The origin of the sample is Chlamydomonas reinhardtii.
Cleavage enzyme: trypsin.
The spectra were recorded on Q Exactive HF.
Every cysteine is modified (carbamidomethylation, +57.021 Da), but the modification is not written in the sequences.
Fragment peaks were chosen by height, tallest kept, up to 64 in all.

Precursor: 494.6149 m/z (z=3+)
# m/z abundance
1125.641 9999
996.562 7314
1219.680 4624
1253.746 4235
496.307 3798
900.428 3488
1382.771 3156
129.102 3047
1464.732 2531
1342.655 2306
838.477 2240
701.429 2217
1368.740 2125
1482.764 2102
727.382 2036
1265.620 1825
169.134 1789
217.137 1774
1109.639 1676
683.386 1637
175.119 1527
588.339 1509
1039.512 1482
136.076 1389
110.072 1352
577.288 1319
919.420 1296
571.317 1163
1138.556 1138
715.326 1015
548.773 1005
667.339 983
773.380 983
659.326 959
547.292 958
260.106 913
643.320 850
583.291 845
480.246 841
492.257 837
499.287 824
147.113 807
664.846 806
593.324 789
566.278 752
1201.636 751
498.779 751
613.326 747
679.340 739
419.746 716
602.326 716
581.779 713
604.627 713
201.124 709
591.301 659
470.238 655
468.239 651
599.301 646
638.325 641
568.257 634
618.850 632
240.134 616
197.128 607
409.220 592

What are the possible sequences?
1. IMQISAHLAQNKK [99%]

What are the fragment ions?
110.072 [imm H]; 129.102 [y1-H2O+]; 147.113 [y1+]; 217.137 [a2+]; 409.220 [ISAH internal]; 419.746 [y7++]; 498.779 [y9++]; 547.292 [b10++]; 571.317 [y5-NH3+]; 588.339 [y5+]; 701.429 [y6+]; 838.477 [y7+]; 996.562 [y9+]; 1109.639 [y10+]; 1219.680 [y11-H2O+]; 1368.740 [y12+]

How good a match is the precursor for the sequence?
Against the calculated m/z of 494.6134, the error is +3.0 ppm.

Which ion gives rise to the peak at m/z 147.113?
Ion: y1+. m/z: 147.113. Corresponds to the last residue (K), charge 1+.

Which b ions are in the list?
b10.